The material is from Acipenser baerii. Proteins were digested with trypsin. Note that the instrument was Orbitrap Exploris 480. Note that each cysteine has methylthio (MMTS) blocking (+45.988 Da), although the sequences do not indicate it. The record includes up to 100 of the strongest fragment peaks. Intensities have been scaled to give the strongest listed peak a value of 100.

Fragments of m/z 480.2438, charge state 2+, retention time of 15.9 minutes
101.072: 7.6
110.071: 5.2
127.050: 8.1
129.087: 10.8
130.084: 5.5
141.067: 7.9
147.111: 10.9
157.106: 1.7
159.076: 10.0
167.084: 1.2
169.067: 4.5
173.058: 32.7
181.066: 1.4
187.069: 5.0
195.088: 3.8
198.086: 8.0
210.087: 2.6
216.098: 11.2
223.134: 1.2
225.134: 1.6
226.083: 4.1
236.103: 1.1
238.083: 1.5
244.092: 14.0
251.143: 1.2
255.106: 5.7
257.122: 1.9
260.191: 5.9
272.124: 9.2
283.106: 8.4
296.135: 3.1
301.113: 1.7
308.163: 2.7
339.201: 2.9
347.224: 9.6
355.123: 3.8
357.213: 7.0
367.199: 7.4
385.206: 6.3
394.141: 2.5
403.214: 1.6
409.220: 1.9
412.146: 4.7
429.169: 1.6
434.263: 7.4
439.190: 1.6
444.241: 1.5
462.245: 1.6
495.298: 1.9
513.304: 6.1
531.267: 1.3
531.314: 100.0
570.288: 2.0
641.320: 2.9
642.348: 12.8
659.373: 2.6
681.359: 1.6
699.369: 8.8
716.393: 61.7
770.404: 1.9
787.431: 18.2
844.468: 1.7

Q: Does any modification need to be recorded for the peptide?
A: No modification to report.

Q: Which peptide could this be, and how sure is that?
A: DQGQAVVDK
Certainty: 0.99
Alternative assignments: none found

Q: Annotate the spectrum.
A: imm. Q (101.072), y1-NH3 (130.084), y1 (147.111), a2 (216.098), b2-H2O (226.083), b2 (244.092), internal-GQA (257.122), b3-H2O (283.106), b3 (301.113), internal-AVVD (385.206), b4-NH3 (412.146), b4 (429.169), y5-H2O (513.304), y5 (531.314), y6-NH3 (642.348), y6 (659.373), y7-NH3 (699.369), y7 (716.393)

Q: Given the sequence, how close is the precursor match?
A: m/z (calc) = 480.2433; error = +1.1 ppm.

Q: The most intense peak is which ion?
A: Assignment for m/z 531.314: y5, i.e. the last 5 residues (AVVDK), charge 1+.